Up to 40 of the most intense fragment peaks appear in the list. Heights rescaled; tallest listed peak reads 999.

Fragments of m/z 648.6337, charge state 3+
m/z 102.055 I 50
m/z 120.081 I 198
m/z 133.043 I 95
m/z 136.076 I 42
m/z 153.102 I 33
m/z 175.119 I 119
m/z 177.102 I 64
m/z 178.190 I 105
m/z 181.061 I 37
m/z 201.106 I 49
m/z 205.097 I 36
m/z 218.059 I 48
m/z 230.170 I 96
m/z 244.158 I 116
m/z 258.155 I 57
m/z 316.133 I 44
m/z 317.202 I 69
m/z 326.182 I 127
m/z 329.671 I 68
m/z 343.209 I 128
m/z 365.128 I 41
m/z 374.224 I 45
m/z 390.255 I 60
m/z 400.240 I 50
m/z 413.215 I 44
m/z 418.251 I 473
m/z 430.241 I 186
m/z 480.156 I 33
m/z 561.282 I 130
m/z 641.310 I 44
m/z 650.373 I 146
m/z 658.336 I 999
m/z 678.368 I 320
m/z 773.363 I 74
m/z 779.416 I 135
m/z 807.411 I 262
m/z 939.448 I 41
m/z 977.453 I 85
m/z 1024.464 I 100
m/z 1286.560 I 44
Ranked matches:
* (tmt)-STPYEC(cam)GFDPMSPAR (99%)
Calculated mass: 1942.8756 Da | Precursor mass error: +1.9 ppm | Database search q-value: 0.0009 | Organism: Homo sapiens
Assignments: 175.12 y1 +R | 343.21 y3 +PA | 430.24 y4 +S | 561.28 y5 +M | 658.34 y6 +P | 329.67 y6^2+ | 773.36 y7 +D | 977.45 y9 +GF | 317.20 b1 +(tmt)-S | 418.25 b2 +T | 678.37 b4 +PY | 807.41 b5 +E | 1024.46 b7 +C(cam)G | 1286.56 b9 +FD | 326.18 y3-NH3 | 413.22 y4-NH3 | 641.31 y6-NH3 | 400.24 b2-H2O | 390.26 a2 | 650.37 a4 | 779.42 a5 | 177.10 internal GF-CO | 205.10 internal GF | 218.06 internal C(cam)G | 316.13 internal PMS | 365.13 internal C(cam)GF | 480.16 internal C(cam)GFD | 102.06 imm(E) | 120.08 imm(F) | 133.04 imm(C(cam)) | 136.08 imm(Y) | 230.17 cleaved tag

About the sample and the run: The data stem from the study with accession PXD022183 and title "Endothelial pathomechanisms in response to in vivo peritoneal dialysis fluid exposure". The sample under study is from Homo sapiens. The protease used was trypsin. Instrument: Q Exactive, HCD.